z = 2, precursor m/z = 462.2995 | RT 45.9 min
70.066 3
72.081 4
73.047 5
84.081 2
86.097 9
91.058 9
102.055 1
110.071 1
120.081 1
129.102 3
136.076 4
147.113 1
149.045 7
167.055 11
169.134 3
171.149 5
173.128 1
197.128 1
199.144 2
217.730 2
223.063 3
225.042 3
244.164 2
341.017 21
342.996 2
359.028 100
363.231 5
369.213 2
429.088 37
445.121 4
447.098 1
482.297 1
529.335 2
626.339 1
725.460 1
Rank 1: VVPVTALPK [highly likely]
Precursor error: -0.8 ppm | Share of listed intensity explained: 15% | Cleavages seen: 4 of 8 | Organism: Mus musculus | Neutral mass: 922.584 Da | Residues whose order the peaks leave open: P3-V4, T5-L7
Labelled peaks: L/I immonium at 86.097, a2 at 171.149, y7(2+) at 363.231, V immonium at 72.081, P immonium at 70.066, y1-H2O at 129.102, y2 at 244.164, y5 at 529.335, b2 at 199.144, K-NH3 immonium at 84.081, y1 at 147.113, y7 at 725.460

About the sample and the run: Sample source (organism): Mus musculus. Digestion: trypsin. Instrument = Q Exactive HF-X; fragmentation = HCD.